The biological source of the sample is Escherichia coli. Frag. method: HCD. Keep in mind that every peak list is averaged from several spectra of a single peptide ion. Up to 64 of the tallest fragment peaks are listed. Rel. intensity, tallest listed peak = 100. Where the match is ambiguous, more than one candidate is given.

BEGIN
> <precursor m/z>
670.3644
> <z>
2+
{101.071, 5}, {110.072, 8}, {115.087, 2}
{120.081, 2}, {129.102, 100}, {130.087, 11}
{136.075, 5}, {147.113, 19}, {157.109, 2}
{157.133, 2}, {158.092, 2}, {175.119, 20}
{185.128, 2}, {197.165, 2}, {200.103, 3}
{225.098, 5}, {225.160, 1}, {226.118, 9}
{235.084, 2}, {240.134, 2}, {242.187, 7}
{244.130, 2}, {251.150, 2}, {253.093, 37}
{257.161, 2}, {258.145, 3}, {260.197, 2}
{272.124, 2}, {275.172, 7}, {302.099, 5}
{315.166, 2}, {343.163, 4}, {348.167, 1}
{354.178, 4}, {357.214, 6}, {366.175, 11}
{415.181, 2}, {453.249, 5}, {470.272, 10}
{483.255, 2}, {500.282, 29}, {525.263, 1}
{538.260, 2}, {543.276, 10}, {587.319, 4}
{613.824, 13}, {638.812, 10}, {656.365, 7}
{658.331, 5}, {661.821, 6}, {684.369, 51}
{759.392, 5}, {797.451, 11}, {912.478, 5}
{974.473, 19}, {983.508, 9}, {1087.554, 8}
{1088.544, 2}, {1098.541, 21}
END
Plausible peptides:
* IKDADLPSPQQK (99%)
Modified residues: none | Elemental formula: C58H98N16O20 | Calculated monoisotopic mass: 1338.7143 Da | Cleavages seen: 10 of 11 | Protein's organism: Escherichia coli | Residues whose order the peaks leave open: P9-Q10
Fragment annotation: 129.102 is y1-H2O; 684.369 is y6; 500.282 is y4; 1098.541 is y10; 147.113 is y1; 613.824 is y11^2; 797.451 is y7; 130.087 is y1-NH3; 543.276 is b5; 226.118 is internal PQ; 983.508 is y9; 242.187 is b2; 656.365 is b6; 275.172 is y2; 357.214 is b3; 302.099 is internal DAD; 101.071 is imm Q; 912.478 is y8; 354.178 is internal PQQ; 587.319 is y5; 258.145 is y2-NH3; 315.166 is internal KDA; 483.255 is y4-NH3; 244.130 is internal KD; 257.161 is y2-H2O; 538.260 is internal PSPQQ; 415.181 is internal DADL; 525.263 is b5-H2O; 225.160 is b2-NH3